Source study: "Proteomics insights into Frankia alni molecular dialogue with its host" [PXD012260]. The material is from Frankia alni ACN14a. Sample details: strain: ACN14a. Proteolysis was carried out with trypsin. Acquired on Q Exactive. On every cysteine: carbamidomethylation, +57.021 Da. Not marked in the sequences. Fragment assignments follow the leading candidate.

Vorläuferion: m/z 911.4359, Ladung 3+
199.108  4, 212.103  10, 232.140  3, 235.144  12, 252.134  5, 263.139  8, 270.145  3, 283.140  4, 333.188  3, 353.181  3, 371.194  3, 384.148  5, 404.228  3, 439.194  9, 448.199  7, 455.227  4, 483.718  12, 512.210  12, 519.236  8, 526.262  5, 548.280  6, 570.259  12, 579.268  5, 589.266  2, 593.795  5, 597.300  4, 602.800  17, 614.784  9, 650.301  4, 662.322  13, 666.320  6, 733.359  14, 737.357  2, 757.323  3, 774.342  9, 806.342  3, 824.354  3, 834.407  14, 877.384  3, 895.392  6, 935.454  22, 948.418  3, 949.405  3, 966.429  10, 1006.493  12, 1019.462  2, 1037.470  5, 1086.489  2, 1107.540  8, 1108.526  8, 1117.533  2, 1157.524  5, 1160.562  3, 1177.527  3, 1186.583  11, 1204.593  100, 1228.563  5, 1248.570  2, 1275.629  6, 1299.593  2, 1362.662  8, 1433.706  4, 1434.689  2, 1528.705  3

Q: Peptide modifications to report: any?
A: None.

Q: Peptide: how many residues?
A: The peptide has 30 residues.

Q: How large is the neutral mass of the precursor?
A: From (m/z − 1.00728) × 3 we get 2731.286 Da.

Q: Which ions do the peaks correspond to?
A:
232.140	y2
333.188	y3
404.228	y4
548.280	y6
662.322	y7
733.359	y8
834.407	y9
935.454	y10
1006.493	y11
1107.540	y12
1204.593	y13
602.800	y13++
1275.629	y14
1362.662	y15
1433.706	y16
263.139	b2
774.342	b7
1086.489	b11
1157.524	b12
1228.563	b13
1299.593	b14
1528.705	b17
1186.583	y13-H2O
593.795	y13-H2O++
757.323	b7-NH3
235.144	a2
199.108	int(PT)
212.103	int(PN)
252.134	int(APT-H2O)
270.145	int(APT)
283.140	int(QPG)
371.194	int(PTAT)
455.227	int(PGGTAA)
512.210	int(PNGDQ)

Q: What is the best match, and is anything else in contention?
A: YVPNGDQPGGTAAAASAPTATTANGSATGR
Estimated confidence: very strong, 99%

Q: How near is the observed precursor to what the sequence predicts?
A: Calc. m/z 911.4339, error +2.2 ppm.